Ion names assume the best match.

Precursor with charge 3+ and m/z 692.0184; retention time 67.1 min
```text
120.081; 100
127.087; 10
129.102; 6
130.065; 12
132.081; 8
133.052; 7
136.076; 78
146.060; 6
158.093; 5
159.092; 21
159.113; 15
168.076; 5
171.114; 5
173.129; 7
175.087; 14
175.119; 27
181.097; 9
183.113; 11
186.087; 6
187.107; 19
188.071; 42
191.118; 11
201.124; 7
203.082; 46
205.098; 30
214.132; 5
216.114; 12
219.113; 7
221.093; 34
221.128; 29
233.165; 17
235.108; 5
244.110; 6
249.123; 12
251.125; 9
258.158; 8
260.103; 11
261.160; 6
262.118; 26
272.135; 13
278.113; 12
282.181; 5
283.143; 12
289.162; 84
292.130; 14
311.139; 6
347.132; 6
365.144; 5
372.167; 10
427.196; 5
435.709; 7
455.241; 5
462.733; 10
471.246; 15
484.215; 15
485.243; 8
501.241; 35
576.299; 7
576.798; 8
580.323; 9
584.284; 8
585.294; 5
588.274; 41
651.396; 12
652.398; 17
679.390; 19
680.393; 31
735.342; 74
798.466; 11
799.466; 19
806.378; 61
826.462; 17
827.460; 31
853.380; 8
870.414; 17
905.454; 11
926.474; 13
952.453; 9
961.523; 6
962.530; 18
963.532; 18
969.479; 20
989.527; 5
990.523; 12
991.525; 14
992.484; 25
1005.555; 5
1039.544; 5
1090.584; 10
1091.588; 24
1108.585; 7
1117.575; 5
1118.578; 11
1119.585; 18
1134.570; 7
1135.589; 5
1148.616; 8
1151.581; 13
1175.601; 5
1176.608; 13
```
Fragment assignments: y1 (175.119); y2 (289.162); y4 (501.241); y4++ (251.125); y5 (588.274); y6 (735.342); y7 (806.378); y8 (905.454); y9 (992.484); b2 (261.160); b4 (455.241); b5 (584.284); b7 (870.414); b7++ (435.709); b8 (969.479); b8++ (485.243); y1-NH3 (158.093); y2-NH3 (272.135); y4-NH3 (484.215); b7-NH3 (853.380); b7-NH3++ (427.196); b8-NH3 (952.453); b10-H2O (1151.581); b10-H2O++ (576.299); a2 (233.165); F immonium (120.081); b10-H2O++ isotope (576.798)
Suggested sequence: FIGHEK(carb)DVLSVAFSPDNR 0.90
Mods: carbamylation on K6
Formula: C92H140N26O29
Precursor error: +2.6 ppm
Intensity explained: 39%
Backbone bonds with an ion: 13 of 17
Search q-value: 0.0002
Species: Salpingoeca rosetta
Measured neutral mass: 2073.033 Da

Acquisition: Photoaffinity probe (7.5 µM) labelling with UV crosslinking, then click chemistry to biotin-TAMRA. Streptavidin enrichment with on-bead trypsin/Lys-C digestion, or in-gel digestion. Nano-LC on a 50 cm C18 column, DDA on Q Exactive Plus/HF. Digestion enzyme: trypsin.